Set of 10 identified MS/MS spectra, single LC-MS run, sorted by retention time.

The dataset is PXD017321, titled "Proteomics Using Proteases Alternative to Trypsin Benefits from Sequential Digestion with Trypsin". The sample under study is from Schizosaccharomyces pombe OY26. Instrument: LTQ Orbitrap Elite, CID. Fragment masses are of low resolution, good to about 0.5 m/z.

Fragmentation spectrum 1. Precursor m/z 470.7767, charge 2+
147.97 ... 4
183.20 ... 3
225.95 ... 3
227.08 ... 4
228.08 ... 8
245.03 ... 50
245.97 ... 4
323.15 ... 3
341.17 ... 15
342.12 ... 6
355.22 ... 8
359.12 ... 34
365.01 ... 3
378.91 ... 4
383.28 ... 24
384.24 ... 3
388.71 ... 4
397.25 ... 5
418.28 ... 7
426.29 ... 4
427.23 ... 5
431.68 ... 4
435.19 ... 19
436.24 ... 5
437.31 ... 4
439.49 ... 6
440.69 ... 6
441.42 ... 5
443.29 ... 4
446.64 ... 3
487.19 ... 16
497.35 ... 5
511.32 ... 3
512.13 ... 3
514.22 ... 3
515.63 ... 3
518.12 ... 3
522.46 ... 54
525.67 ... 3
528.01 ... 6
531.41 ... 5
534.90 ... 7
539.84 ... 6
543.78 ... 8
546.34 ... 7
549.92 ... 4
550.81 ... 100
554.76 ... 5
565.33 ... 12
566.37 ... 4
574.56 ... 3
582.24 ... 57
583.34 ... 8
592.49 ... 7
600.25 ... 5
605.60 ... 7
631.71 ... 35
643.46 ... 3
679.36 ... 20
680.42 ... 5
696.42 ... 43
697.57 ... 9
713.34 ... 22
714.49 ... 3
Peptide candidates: {"VKLIQNPE": 0.99}
Matched peaks:
| m/z | ion |
|---|---|
| 147.97 | y1 |
| 227.08 | y2-H2O |
| 228.08 | b2 |
| 245.03 | y2 |
| 323.15 | b3-H2O |
| 341.17 | b3 |
| 359.12 | y3 |
| 426.29 | a4 |
| 487.19 | y4 |
| 565.33 | b5-NH3 |
| 566.37 | b5-NH3 isotope |
| 582.24 | b5 or y5-H2O |
| 600.25 | y5 |
| 679.36 | b6-NH3 |
| 680.42 | b6-NH3 isotope |
| 696.42 | b6 |
| 697.57 | b6 isotope |
| 713.34 | y6 |
| 714.49 | y6 isotope |

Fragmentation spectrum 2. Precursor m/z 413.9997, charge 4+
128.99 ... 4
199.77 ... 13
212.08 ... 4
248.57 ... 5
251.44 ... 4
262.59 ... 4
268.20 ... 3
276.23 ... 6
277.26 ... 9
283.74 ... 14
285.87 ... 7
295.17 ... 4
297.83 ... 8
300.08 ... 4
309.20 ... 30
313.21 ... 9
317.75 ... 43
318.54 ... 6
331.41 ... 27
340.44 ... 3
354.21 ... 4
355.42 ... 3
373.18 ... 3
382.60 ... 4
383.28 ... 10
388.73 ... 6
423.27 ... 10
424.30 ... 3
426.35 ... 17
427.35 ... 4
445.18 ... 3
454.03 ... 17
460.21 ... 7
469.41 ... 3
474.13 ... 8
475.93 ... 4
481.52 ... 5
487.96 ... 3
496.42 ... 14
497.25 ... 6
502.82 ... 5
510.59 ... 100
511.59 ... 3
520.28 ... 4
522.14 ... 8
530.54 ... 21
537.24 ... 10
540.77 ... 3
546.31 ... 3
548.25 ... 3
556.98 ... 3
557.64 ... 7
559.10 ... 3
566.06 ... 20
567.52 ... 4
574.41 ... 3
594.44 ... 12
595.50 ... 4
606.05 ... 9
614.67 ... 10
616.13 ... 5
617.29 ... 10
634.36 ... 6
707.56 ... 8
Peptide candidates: {"AKLLPAIKAIPNM[Oxidation]KE": 0.99}
Matched peaks:
| m/z | ion |
|---|---|
| 276.23 | y2 |
| 313.21 | b3 |
| 317.75 | y5++ |
| 423.27 | y3 |
| 424.30 | y3 isotope |
| 426.35 | b4 |
| 427.35 | b4 isotope |
| 454.03 | b9++ |
| 510.59 | b10++ |
| 520.28 | y4-NH3 |
| 530.54 | y9++ |
| 537.24 | y4 |
| 566.06 | y10++ |
| 594.44 | b6 |
| 595.50 | b6 isotope |
| 614.67 | y11++ |
| 617.29 | y5-NH3 |
| 634.36 | y5 |
| 707.56 | b7 |

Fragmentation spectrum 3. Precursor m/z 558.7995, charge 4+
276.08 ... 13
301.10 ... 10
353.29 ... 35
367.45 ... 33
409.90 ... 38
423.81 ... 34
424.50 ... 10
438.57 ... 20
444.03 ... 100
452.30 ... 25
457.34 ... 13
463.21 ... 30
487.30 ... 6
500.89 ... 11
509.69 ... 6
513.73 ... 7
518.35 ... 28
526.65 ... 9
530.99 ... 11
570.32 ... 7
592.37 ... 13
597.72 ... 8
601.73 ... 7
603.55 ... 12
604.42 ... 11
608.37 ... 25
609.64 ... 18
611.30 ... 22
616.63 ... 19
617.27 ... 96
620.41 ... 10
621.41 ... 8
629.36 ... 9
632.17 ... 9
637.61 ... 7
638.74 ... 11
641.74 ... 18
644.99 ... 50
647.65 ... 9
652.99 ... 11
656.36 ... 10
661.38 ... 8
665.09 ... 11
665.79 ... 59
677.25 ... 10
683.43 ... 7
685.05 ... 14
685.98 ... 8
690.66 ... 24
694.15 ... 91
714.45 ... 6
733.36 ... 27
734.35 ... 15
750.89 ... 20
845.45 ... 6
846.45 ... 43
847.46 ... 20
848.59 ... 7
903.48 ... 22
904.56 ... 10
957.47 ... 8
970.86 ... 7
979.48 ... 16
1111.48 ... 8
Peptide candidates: {"YHRYLIGPN[Deamidated]GSKLQNTIKE": 0.98}
Matched peaks:
| m/z | ion |
|---|---|
| 276.08 | y2 |
| 301.10 | b2 |
| 423.81 | b6++ |
| 444.03 | y12+++ |
| 452.30 | b7++ |
| 463.21 | y13+++ or b12+++ |
| 487.30 | y8++ |
| 530.99 | y9++ |
| 617.27 | y11++ |
| 620.41 | b4 |
| 644.99 | y17+++ |
| 665.79 | y12++ |
| 690.66 | y18+++ |
| 694.15 | y13++ or b12++ |
| 714.45 | y6-H2O |
| 733.36 | b5 |
| 734.35 | b5 isotope |
| 750.89 | b13++ or y14++ |
| 845.45 | y7 |
| 846.45 | b6 |
| 847.46 | b6 isotope |
| 903.48 | b7 |
| 904.56 | b7 isotope |
| 957.47 | y17-H2O++ |
| 979.48 | b17++ |

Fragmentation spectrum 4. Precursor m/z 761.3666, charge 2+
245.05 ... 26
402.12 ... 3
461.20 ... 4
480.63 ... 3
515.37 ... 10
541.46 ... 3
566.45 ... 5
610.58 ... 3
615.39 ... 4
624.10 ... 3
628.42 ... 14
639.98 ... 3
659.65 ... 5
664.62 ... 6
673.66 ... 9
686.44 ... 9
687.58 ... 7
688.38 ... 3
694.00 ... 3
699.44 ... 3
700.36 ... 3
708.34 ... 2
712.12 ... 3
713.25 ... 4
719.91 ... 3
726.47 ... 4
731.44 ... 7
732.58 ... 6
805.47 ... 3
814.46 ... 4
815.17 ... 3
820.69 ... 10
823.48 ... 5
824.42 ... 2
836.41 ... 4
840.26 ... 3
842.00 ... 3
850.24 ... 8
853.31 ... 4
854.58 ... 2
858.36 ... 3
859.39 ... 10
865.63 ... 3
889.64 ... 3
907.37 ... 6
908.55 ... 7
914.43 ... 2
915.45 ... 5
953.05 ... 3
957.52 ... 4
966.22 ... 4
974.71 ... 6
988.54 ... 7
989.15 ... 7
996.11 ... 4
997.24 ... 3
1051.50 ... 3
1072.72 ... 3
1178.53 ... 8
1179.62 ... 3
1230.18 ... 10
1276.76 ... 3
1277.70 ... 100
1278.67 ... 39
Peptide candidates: {"LIN[Deamidated]C[Carbamidomethyl]IAHPEEVPE": 0.95}
Matched peaks:
| m/z | ion |
|---|---|
| 245.05 | y2 |
| 615.39 | b5 |
| 686.44 | b6 |
| 699.44 | y6 |
| 805.47 | b7-H2O |
| 823.48 | b7 |
| 824.42 | b7 isotope |
| 836.41 | y7 |
| 907.37 | y8 |
| 1178.53 | b10 |
| 1179.62 | b10 isotope |
| 1277.70 | b11 |
| 1278.67 | b11 isotope |

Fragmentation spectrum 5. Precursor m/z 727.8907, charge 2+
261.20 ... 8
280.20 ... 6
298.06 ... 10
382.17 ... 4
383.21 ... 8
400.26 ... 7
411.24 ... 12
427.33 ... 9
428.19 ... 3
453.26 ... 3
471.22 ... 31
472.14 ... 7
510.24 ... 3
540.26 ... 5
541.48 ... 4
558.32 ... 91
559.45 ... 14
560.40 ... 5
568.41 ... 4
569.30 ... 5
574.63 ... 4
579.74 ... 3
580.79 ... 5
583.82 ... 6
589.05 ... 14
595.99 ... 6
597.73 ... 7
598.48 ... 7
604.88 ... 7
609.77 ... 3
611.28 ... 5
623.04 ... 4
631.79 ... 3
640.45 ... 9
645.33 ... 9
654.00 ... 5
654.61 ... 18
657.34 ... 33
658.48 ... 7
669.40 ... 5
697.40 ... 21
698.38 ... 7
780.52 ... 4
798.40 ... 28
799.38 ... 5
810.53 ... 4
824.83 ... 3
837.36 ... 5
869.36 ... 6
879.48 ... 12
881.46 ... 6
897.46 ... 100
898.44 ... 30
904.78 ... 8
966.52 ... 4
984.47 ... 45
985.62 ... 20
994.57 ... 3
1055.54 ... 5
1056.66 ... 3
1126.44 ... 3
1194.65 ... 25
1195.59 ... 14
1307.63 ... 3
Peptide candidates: {"AEKAAPTEVPSILE": 0.99}
Matched peaks:
| m/z | ion |
|---|---|
| 261.20 | y2 |
| 382.17 | b4-H2O |
| 383.21 | b4-NH3 |
| 400.26 | b4 |
| 453.26 | b5-H2O |
| 471.22 | b5 |
| 472.14 | b5 isotope |
| 558.32 | y5 |
| 559.45 | y5 isotope |
| 568.41 | b6 |
| 645.33 | b13-H2O++ |
| 654.61 | b13++ |
| 657.34 | y6 |
| 658.48 | y6 isotope |
| 669.40 | b7 |
| 780.52 | b8-H2O |
| 798.40 | b8 |
| 799.38 | b8 isotope |
| 879.48 | b9-H2O |
| 897.46 | b9 |
| 898.44 | b9 isotope |
| 984.47 | y9 |
| 985.62 | y9 isotope |
| 994.57 | b10 |
| 1055.54 | y10 |
| 1056.66 | y10 isotope |
| 1194.65 | b12 |
| 1195.59 | b12 isotope |
| 1307.63 | b13 |

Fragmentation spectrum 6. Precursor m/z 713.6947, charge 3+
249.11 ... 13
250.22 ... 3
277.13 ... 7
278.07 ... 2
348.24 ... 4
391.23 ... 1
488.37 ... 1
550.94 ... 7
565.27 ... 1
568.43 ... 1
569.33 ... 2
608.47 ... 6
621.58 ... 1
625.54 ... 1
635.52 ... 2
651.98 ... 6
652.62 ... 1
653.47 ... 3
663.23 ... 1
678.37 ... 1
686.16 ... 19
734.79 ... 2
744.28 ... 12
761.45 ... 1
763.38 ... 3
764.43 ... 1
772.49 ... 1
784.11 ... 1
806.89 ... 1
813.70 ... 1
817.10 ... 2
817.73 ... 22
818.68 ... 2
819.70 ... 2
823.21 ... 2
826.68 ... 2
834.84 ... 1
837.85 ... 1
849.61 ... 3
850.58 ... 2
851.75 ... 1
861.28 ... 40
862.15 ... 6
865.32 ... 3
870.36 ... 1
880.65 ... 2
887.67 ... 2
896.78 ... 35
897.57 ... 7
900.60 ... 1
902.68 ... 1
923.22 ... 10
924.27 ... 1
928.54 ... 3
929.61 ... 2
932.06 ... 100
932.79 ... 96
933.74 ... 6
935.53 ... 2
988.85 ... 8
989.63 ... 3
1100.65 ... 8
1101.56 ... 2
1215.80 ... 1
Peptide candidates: {"YLAASFALSN[Deamidated]GDRPHLMKF": 0.95}
Matched peaks:
| m/z | ion |
|---|---|
| 249.11 | a2 |
| 348.24 | b3 |
| 550.94 | y9++ |
| 608.47 | y10++ |
| 651.98 | y11++ |
| 744.28 | y13++ |
| 817.73 | y14++ |
| 861.28 | y15++ |
| 887.67 | y16-H2O++ |
| 896.78 | y16++ |
| 923.22 | y17-H2O++ or b17++ |
| 928.54 | y7 |
| 929.61 | y7 isotope |
| 932.06 | y17++ |
| 1100.65 | y9 |
| 1101.56 | y9 isotope |

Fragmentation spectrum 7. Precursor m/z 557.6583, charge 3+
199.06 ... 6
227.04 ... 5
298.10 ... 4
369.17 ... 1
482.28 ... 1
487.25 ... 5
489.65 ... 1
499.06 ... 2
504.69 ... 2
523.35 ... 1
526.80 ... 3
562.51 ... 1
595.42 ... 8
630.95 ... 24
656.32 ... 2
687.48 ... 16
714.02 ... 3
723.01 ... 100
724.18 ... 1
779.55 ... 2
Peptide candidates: {"LIAIATN[Deamidated]GRIVPRFE": 0.95}
Matched peaks:
| m/z | ion |
|---|---|
| 199.06 | a2 |
| 227.04 | b2 |
| 298.10 | b3 |
| 482.28 | b5 |
| 487.25 | y8++ |
| 595.42 | y10++ |
| 630.95 | y11++ |
| 687.48 | y12++ |
| 714.02 | y13-H2O++ |
| 723.01 | y13++ |

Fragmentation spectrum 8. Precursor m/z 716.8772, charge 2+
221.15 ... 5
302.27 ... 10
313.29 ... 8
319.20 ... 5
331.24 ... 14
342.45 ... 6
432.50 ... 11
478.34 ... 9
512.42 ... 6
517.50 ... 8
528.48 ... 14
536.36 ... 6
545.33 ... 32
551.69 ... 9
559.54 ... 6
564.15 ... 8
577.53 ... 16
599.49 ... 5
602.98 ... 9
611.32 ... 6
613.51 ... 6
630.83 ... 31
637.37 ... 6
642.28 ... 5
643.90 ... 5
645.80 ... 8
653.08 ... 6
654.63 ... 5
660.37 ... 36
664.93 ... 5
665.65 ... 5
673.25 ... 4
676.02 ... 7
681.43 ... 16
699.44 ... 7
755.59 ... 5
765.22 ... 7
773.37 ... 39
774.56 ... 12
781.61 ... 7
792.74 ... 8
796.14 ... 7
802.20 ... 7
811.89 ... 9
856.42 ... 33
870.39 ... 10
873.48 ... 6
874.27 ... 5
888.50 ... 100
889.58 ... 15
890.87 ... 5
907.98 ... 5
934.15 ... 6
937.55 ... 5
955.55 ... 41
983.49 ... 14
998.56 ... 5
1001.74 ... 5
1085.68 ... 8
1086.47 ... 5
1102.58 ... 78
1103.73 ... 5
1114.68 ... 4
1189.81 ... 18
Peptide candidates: {"NGFILDPVVFSPQ": 0.99}
Matched peaks:
| m/z | ion |
|---|---|
| 302.27 | b3-NH3 |
| 313.29 | y3-H2O |
| 319.20 | b3 |
| 331.24 | y3 |
| 432.50 | b4 |
| 478.34 | y4 |
| 528.48 | b5-NH3 |
| 545.33 | b5 |
| 577.53 | y5 |
| 642.28 | b6-H2O |
| 660.37 | b6 |
| 755.59 | y7-H2O |
| 773.37 | y7 |
| 774.56 | y7 isotope |
| 856.42 | b8 |
| 870.39 | y8-H2O |
| 888.50 | y8 |
| 889.58 | y8 isotope |
| 937.55 | b9-H2O |
| 955.55 | b9 |
| 983.49 | y9-H2O |
| 1001.74 | y9 |
| 1085.68 | b10-NH3 |
| 1102.58 | b10 |
| 1103.73 | b10 isotope |
| 1114.68 | y10 |
| 1189.81 | b11 |

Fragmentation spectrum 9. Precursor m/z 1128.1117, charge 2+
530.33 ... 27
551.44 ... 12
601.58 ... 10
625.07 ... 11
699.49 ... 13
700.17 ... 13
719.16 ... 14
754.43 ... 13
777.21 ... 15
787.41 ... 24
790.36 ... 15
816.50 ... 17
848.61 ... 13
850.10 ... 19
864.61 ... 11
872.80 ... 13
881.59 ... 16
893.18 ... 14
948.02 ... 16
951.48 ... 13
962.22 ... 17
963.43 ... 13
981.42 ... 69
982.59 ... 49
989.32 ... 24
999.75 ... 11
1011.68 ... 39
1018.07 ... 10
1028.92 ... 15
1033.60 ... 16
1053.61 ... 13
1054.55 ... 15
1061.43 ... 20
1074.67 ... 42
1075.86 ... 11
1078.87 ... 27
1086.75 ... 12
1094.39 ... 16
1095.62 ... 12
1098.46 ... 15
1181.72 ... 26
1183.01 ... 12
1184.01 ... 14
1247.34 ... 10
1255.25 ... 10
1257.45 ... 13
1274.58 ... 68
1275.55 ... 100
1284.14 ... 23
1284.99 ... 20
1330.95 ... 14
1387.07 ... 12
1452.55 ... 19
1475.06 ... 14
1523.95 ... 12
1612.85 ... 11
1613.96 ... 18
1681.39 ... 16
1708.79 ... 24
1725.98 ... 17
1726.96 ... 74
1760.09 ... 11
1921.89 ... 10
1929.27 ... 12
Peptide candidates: {"VEVAPSQLSYSLPQIIPVVSE": 0.90}
Matched peaks:
| m/z | ion |
|---|---|
| 530.33 | y5 |
| 981.42 | y9 |
| 982.59 | y9 isotope |
| 1074.67 | b10 |
| 1075.86 | b10 isotope |
| 1181.72 | y11 |
| 1274.58 | b12 |
| 1612.85 | b15 |
| 1725.98 | b16 |
| 1760.09 | y16 |

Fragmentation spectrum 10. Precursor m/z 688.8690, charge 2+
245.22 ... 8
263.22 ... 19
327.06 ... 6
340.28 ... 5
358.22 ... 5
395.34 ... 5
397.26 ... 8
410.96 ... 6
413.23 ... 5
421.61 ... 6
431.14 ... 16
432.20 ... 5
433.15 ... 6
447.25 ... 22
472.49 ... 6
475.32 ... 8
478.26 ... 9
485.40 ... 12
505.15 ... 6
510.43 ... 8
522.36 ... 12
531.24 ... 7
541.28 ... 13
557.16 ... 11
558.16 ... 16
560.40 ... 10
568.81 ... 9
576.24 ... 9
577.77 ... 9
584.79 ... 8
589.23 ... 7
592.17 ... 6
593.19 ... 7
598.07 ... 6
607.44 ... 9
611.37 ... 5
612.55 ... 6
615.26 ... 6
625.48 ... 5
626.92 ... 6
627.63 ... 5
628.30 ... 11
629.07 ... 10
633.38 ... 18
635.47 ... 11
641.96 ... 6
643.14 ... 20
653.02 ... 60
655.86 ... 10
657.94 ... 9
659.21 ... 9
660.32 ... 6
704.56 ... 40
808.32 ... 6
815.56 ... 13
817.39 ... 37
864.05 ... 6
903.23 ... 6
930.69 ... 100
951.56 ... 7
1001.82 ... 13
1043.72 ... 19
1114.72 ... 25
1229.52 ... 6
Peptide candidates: {"[Delta:H(2)C(2)]-LATSYAALILADE": 0.85}
Matched peaks:
| m/z | ion |
|---|---|
| 245.22 | y2-H2O |
| 263.22 | y2 |
| 447.25 | y4 |
| 560.40 | y5 |
| 633.38 | b6 |
| 704.56 | b7 |
| 815.56 | y8 |
| 817.39 | b8 |
| 930.69 | b9 |
| 1043.72 | b10 |
| 1114.72 | b11 |